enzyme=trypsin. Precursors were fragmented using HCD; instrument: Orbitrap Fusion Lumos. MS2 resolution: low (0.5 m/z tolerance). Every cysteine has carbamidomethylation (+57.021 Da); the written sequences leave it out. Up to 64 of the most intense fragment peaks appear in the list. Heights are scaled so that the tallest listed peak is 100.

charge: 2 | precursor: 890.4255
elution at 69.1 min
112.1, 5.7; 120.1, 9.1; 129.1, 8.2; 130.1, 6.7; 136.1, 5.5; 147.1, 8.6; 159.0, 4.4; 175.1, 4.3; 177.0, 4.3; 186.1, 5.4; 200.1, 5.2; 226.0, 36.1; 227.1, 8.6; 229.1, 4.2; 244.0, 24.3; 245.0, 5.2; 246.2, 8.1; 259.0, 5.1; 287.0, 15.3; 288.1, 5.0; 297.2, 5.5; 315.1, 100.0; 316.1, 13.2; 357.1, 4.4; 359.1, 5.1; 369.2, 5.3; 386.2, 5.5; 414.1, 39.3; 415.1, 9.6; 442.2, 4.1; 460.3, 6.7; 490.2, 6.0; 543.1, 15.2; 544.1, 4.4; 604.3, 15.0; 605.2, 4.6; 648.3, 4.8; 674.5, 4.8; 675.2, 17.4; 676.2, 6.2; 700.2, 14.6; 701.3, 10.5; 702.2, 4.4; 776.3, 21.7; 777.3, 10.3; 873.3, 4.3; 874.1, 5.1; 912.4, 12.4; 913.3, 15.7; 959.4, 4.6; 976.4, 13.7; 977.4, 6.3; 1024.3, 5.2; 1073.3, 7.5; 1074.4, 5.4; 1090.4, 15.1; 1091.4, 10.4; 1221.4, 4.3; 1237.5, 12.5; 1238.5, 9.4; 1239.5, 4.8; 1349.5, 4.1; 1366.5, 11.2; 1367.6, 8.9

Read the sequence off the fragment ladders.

The precursor is at m/z 890.4255, its charge is 2+, and its neutral mass is 1778.836 Da.

The y ions, taken from the C-terminus, build up from water plus a proton (19.018):
y1 147.1: +128.1 = K/Q
y2 246.2: +99.1 = V
y4 490.2: +244.0 = maybe D + E, or F + P, or L/I + M, or M(+15.99) + P; order not shown
y5 604.3: +114.1 = N
y6 675.2: +70.9 = A
y7 776.3: +101.1 = T
y9 976.4: +200.1 = maybe A + E, or L/I + S, or T + V; order not shown
y10 1090.4: +114.0 = N
y11 1237.5: +147.1 = F
y12 1366.5: +129.0 = E
MH+ minus the last y ion: 413.3 = an open gap

We read the b series from the N-terminus, starting from a proton (1.007):
b2 244.0: +243.0 = maybe D + K/Q, or E + N, or G + W, or R + S; order not shown
b3 315.1: +71.1 = A
b4 414.1: +99.0 = V
b5 543.1: +129.0 = E

Reading, N- to C-terminus: <gap 243.0>AVEFN<gap 200.1>TAN<gap 244.0>V(K/Q) (unresolved stretches are given as masses).

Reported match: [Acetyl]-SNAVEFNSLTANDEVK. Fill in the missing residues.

- [Acetyl]-SN: calculated 243.086, observed 243.0
- SL: calculated 200.116, observed 200.1
- DE: calculated 244.070, observed 244.0
Total: 1778.832 Da calculated, 1778.836 Da from the precursor.

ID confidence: 0.99
Peak annotations: 120.1 imm. F, 147.1 y1, 226.0 b2-H2O, 229.1 y2-NH3, 244.0 b2, 246.2 y2, 287.0 a3, 297.2 b3-H2O, 315.1 b3, 357.1 y3-H2O, 386.2 a4, 414.1 b4, 415.1 b4 iso1, 490.2 y4, 543.1 b5, 544.1 b5 iso1, 604.3 y5, 605.2 y5 iso1, 675.2 y6, 676.2 y6 iso1, 776.3 y7, 777.3 y7 iso1, 873.3 b8-H2O, 959.4 y9-NH3, 976.4 y9, 977.4 y9 iso1, 1090.4 y10, 1091.4 y10 iso1, 1237.5 y11, 1238.5 y11 iso1, 1349.5 y12-NH3, 1366.5 y12, 1367.6 y12 iso1